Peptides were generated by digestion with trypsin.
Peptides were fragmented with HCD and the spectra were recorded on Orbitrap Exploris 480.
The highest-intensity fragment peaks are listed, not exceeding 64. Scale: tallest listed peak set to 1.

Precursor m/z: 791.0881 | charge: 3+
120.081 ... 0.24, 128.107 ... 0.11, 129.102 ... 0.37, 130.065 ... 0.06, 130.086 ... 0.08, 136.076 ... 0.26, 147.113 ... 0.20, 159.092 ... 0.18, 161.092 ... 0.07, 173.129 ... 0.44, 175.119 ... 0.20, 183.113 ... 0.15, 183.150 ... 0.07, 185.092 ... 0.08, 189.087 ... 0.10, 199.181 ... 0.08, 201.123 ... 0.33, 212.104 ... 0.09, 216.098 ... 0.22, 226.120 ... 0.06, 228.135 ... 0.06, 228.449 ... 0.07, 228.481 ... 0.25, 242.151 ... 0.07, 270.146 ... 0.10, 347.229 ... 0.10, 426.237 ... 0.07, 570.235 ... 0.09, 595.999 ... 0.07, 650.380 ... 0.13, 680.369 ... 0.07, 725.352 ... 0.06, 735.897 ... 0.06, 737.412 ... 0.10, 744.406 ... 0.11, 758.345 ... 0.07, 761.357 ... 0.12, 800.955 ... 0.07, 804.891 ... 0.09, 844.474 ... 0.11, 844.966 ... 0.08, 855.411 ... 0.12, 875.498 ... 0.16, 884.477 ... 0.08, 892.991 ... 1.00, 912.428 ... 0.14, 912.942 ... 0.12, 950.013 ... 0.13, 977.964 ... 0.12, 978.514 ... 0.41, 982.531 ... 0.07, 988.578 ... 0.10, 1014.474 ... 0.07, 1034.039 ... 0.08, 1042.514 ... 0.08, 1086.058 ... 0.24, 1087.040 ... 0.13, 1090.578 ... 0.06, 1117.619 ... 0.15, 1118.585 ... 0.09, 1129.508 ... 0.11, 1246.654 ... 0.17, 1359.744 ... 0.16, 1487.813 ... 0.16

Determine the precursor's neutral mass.
By the relation M = (m/z − 1.00728) × 3, M is 2370.242 Da.

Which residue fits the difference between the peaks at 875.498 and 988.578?
Difference 113.080, in line with leucine or isoleucine (L/I) (residue mass 113.084).

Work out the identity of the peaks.
147.11	y1 +K
347.23	y3 +SL
875.50	y8
988.58	y9 +L
1117.62	y10 +E
1246.65	y11 +E
1359.74	y12 +L
680.37	y12^2
1487.81	y13 +Q
744.41	y13^2
800.96	y14^2 +I
844.47	y15^2 +S
892.99	y16^2 +P
950.01	y17^2 +N
978.51	y18^2 +G
1086.06	y20^2 +SQ
201.12	b2 +VT
129.10	y1-H2O
130.09	y1-NH3
735.90	y13-NH3^2
884.48	y16-NH3^2
1034.04	y19-NH3^2
183.11	b2-H2O
270.15	b3-H2O
173.13	a2
161.09	TS-CO internal
185.09	PS internal
189.09	TS internal
212.10	NP internal
216.10	SQ internal
242.15	IQ internal
426.24	PSIQ internal

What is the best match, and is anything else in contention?
VTSQGNPSIQLEELGSRVESLK - secure

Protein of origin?
Methylcytosine dioxygenase TET1 (TET1, Q8NFU7), residues 260 to 281.

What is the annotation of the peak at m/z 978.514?
The peak at m/z 978.514 is y18^2: the last 18 residues (GNPSIQLEELGSRVESLK), charge 2+.

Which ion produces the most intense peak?
Identity of m/z 892.991: y16^2 - the last 16 residues (PSIQLEELGSRVESLK), charge 2+.

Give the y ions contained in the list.
y1, y3, y8, y9, y10, y11, y12, y13, y14, y15, y16, y17, y18 and y20.